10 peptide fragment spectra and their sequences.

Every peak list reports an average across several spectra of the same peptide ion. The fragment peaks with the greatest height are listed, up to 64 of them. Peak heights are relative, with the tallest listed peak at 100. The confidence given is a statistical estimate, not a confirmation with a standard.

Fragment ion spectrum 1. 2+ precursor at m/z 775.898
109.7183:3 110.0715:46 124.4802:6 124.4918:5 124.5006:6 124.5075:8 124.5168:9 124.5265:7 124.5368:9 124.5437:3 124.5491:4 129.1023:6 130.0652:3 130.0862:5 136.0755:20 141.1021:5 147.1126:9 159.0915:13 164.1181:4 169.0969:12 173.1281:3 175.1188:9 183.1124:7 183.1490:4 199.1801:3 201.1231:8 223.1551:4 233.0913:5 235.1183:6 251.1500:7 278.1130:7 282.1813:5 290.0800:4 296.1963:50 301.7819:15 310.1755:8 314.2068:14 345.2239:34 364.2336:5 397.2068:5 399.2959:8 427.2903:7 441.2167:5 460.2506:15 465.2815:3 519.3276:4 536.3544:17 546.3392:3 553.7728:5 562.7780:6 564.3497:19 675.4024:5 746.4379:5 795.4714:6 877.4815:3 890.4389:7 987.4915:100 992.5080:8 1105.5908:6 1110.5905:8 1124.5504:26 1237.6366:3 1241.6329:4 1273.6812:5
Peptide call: YNPALDMAGALTSVK
Est. probability: 90%
Intensity explained: 12%
Stretches of unproven order: Y1-N2, P3-A4, G9-V14
Identified fragments:
129.1023 y1-H2O
130.0862 y1-NH3
136.0755 immonium Y
147.1126 y1
278.1130 b2
675.4024 y7
746.4379 y8
877.4815 y9
992.5080 y10
1105.5908 y11
1273.6812 y13

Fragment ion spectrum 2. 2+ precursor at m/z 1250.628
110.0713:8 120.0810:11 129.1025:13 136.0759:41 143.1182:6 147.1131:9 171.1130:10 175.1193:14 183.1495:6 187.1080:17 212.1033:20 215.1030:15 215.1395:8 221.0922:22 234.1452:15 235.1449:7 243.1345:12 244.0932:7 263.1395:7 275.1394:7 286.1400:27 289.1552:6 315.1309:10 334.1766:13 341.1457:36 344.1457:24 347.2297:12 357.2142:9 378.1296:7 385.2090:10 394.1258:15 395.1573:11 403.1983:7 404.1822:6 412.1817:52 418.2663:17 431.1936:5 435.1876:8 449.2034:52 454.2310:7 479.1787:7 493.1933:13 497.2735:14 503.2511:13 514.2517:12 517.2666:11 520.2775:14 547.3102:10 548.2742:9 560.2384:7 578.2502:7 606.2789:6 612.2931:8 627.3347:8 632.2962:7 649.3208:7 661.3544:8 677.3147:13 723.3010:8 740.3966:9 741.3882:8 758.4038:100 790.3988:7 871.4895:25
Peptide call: YGLDVELVTFN[Deamidated]DYVLPNEALSK
Est. probability: 99%
Intensity explained: 81%
Stretches of unproven order: Y1-G2, V8-V14
Identified fragments:
120.0810 immonium F
129.1025 y1-H2O
136.0759 immonium Y
143.1182 int(GL-CO)
147.1131 y1
171.1130 int(GL)
187.1080 int(DV-CO)
212.1033 int(PN)
215.1030 int(DV)
215.1395 int(EL-CO)
221.0922 b2
234.1452 y2
235.1449 int(YV-CO)
243.1345 int(EL)
244.0932 int(NE)
263.1395 int(YV)
286.1400 int(GLD)
315.1309 int(NEA)
334.1766 b3
341.1457 int(PNE)
344.1457 int(DVE)
347.2297 y3
378.1296 int(FN[Deamidated]D)
385.2090 int(GLDV)
394.1258 int(N[Deamidated]DY)
412.1817 int(PNEA)
418.2663 y4
431.1936 b4-H2O
449.2034 b4
454.2310 int(LPNE)
479.1787 int(TFN[Deamidated]D)
493.1933 int(N[Deamidated]DYV)
520.2775 a5
547.3102 y5
548.2742 b5
612.2931 int(PNEALS)
649.3208 a6
661.3544 y6
677.3147 b6
740.3966 y7-H2O
741.3882 y7-H2O+i
758.4038 y7
790.3988 b7
871.4895 y8

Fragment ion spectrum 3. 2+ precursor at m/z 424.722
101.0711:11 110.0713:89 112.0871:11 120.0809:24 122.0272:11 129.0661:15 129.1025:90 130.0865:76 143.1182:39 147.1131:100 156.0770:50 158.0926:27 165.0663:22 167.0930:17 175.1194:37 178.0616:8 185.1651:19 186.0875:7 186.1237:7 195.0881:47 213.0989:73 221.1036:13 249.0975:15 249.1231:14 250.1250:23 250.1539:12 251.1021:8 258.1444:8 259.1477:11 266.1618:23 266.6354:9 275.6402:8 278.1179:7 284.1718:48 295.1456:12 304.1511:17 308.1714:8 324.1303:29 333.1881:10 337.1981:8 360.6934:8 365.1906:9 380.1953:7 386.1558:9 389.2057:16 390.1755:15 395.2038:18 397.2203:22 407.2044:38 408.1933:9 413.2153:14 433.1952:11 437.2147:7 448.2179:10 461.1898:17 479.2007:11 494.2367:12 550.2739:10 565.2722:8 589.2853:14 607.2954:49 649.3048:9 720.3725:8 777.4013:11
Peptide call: AGLGHEHK
Est. probability: 99%
Intensity explained: 52%
Stretches of unproven order: none
Identified fragments:
101.0711 a2
110.0713 immonium H
129.0661 b2
129.1025 y1-H2O
130.0865 y1-NH3
147.1131 y1
266.1618 y2-H2O
266.6354 y4-H2O²⁺
275.6402 y4²⁺
284.1718 y2
295.1456 y5-H2O²⁺
304.1511 y5²⁺
308.1714 int(LGH)
324.1303 int(GHE)
360.6934 y6²⁺
365.1906 int(GLGH)
380.1953 y7-H2O²⁺
389.2057 y7²⁺
395.2038 y3-H2O
413.2153 y3
437.2147 int(LGHE)
461.1898 int(GHEH)
550.2739 y4
565.2722 b6
589.2853 y5-H2O
607.2954 y5
720.3725 y6
777.4013 y7

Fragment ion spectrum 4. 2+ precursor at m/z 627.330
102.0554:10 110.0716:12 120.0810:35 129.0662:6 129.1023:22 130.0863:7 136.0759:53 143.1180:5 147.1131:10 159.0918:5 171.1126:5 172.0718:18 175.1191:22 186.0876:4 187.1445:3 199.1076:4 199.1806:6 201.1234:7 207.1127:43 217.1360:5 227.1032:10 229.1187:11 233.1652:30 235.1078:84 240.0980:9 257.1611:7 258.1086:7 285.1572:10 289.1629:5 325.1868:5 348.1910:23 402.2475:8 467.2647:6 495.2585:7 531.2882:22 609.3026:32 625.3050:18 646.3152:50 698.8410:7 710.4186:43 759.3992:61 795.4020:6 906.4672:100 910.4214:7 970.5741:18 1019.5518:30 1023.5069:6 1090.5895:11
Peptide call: YAIFIDEINR
Est. probability: 99%
Intensity explained: 64%
Stretches of unproven order: none
Identified fragments:
102.0554 immonium E
120.0810 immonium F
136.0759 immonium Y
175.1191 y1
201.1234 int(ID-CO)
207.1127 a2
229.1187 int(ID)
235.1078 b2
289.1629 y2
348.1910 b3
402.2475 y3
467.2647 a4
495.2585 b4
531.2882 y4
646.3152 y5
759.3992 y6
906.4672 y7
1019.5518 y8
1090.5895 y9

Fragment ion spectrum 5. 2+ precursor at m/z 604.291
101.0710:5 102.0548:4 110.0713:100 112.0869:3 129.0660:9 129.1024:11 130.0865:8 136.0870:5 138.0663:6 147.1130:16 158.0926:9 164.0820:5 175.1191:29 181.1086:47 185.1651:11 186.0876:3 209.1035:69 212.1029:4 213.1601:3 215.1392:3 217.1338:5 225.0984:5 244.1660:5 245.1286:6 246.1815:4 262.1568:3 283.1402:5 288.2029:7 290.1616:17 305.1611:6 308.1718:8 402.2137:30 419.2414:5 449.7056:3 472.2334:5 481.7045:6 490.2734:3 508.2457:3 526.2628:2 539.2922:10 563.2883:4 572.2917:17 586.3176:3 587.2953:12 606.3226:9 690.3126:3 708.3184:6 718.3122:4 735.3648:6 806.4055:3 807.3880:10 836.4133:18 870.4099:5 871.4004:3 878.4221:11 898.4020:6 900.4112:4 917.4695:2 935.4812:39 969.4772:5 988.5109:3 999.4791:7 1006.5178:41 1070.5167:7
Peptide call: HAVTEASPM[Oxidation]VK with a sodium ion in place of a proton (+21.982 Da); the site is not settled
Est. probability: 99%
Identified fragments:
110.0713 immonium H
129.1024 y1-H2O
130.0865 y1-NH3
147.1130 y1
181.1086 a2
209.1035 b2
246.1815 y2
290.1616 b3-H2O
308.1718 b3
481.7045 b9²⁺
490.2734 y4
572.2917 precursor-CH4SO²⁺
690.3126 a7
718.3122 b7
735.3648 y7-CH4SO
836.4133 y8-CH4SO
898.4020 b9-CH4SO
900.4112 y8
935.4812 y9-CH4SO
999.4791 y9
1006.5178 y10-CH4SO
1070.5167 y10

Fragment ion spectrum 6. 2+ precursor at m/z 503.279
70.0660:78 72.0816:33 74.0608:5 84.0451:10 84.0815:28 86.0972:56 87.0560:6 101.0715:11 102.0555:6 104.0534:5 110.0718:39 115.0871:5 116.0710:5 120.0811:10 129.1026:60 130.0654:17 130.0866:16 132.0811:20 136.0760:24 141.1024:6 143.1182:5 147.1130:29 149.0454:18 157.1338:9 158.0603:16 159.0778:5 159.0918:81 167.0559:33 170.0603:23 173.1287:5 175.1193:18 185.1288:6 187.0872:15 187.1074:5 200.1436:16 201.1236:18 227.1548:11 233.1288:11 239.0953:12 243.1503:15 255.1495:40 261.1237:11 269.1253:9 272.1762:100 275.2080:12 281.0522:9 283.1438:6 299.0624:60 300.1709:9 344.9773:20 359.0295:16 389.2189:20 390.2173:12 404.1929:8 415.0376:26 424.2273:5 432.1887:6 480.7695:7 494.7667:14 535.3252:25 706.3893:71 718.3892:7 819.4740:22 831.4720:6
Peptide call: WIGNPYKK
Est. probability: 99%
Intensity explained: 52%
Stretches of unproven order: G3-N4, P5-Y6
Identified fragments:
70.0660 immonium P
84.0815 immonium K-NH3
86.0972 immonium L/I
87.0560 immonium N
129.1026 y1-H2O
130.0866 y1-NH3
136.0760 immonium Y
147.1130 y1
159.0918 immonium W
233.1288 int(PY-CO)
261.1237 int(PY)
269.1253 int(GNP)
272.1762 a2
275.2080 y2
300.1709 b2
389.2189 int(PYK)
432.1887 int(GNPY)
494.7667 precursor-NH3²⁺
535.3252 y4
706.3893 y6
819.4740 y7

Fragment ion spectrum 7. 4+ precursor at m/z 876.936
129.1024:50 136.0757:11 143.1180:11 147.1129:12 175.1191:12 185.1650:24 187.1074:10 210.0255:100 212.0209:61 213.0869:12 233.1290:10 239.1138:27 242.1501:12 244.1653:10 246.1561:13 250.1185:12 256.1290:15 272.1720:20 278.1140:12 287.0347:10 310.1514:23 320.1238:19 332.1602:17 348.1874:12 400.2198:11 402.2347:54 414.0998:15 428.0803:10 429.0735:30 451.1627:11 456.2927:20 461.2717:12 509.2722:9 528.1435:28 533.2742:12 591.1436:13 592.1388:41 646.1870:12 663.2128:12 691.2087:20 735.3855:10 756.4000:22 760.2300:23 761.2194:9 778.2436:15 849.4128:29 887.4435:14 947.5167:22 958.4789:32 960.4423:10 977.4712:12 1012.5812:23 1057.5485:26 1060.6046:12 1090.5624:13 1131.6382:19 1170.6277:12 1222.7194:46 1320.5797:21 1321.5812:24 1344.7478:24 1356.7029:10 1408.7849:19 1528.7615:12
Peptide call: WGVGEN[Deamidated]HWGGLAEQARVKGDWLVAMPQGLDAR
Est. probability: 85%
Could also be: WGVGENHWGGLAEQ[Deamidated]ARVKGDWLVAMPQGLDAR (confidence 5%)
The site of the modification is ambiguous.
Intensity explained: 14%
Stretches of unproven order: W1-K18, G19-D20, P26-D30
Identified fragments (top candidate):
175.1191 y1
246.1561 y2
756.4000 y7
887.4435 y8
947.5167 y17-H2O²⁺
958.4789 y9
1057.5485 y10
1170.6277 y11
1356.7029 y12
1528.7615 y14

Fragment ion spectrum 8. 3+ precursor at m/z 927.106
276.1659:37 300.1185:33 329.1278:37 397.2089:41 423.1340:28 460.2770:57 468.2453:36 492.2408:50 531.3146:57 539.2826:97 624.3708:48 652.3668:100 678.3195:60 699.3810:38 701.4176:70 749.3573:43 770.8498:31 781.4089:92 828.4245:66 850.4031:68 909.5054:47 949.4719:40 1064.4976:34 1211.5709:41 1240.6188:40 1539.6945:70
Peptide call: YHSLVVEPDSLPAC[Carbamidomethyl]FDVTAWSETR
Est. probability: 90%
Intensity explained: 50%
Stretches of unproven order: Y1-V6, P8-L11, P12-C14, S21-E22, T23-R24
Identified fragments:
276.1659 y2
300.1185 int(PDS)
329.1278 int(PAC[Carbamidomethyl])
423.1340 int(C[Carbamidomethyl]FD)
492.2408 y4
678.3195 y5
699.3810 b6
749.3573 y6
828.4245 b7
850.4031 y7
949.4719 y8
1064.4976 y9
1211.5709 y10
1240.6188 b11
1539.6945 y13

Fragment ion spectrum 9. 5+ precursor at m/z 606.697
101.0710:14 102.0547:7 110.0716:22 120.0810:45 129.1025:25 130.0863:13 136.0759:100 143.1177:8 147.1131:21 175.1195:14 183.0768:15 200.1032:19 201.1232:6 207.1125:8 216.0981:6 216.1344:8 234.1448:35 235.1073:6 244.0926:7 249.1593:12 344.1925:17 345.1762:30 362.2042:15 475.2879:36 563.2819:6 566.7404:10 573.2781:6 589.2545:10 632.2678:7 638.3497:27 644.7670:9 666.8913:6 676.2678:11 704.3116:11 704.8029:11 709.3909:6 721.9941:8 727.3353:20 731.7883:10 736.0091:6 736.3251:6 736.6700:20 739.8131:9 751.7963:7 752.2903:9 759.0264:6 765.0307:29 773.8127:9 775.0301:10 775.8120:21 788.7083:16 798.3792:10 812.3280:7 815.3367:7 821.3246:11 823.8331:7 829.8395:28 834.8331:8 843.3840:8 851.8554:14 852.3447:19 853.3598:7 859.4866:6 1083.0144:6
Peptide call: AQNFEAVAQYQFDFGLRPSLAYLQSK, carrying a potassium ion in place of a proton (+37.956 Da) at an undetermined site
Est. probability: 90%
Identified fragments:
101.0710 immonium Q
120.0810 immonium F
129.1025 y1-H2O
130.0863 y1-NH3
136.0759 immonium Y
147.1131 y1
183.0768 b2-NH3
200.1032 b2
201.1232 int(SL)
207.1125 int(AY-CO)
216.0981 int(QS)
216.1344 y2-H2O
234.1448 y2
235.1073 int(AY)
344.1925 y3-H2O
345.1762 y3-NH3
362.2042 y3
475.2879 y4
638.3497 y5
666.8913 y12²⁺
709.3909 y6

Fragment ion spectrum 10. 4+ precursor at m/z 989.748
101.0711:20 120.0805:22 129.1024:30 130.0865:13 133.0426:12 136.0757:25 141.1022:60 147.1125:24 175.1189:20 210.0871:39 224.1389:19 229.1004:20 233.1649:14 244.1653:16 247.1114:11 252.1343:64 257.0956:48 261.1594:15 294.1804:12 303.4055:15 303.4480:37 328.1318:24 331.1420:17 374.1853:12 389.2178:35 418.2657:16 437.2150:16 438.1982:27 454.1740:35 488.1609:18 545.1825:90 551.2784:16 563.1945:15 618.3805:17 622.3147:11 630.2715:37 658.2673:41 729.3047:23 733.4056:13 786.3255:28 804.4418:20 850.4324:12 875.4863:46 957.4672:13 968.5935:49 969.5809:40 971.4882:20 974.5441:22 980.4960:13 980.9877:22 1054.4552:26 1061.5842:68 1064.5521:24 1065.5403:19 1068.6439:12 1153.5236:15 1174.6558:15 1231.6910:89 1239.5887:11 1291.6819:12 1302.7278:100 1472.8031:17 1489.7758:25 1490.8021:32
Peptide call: YSYEASLMALHDRDVIRTMAC[Carbamidomethyl]GIAGLSVAADSLSAIK
Est. probability: 90%
Intensity explained: 32%
Stretches of unproven order: Y1-C21, G22-I23, S32-L33, S34-I36
Identified fragments:
129.1024 y1-H2O
130.0865 y1-NH3
133.0426 immonium C(cam)
136.0757 immonium Y
147.1125 y1
331.1420 int(C[Carbamidomethyl]GI)
418.2657 y4
437.2150 int(ALHD)
618.3805 y6
733.4056 y7
804.4418 y8
875.4863 y9
974.5441 y10
1061.5842 y11
1174.6558 y12
1231.6910 y13
1302.7278 y14
1472.8031 y16

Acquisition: Sample origin: Escherichia coli. The spectra were recorded with HCD fragmentation.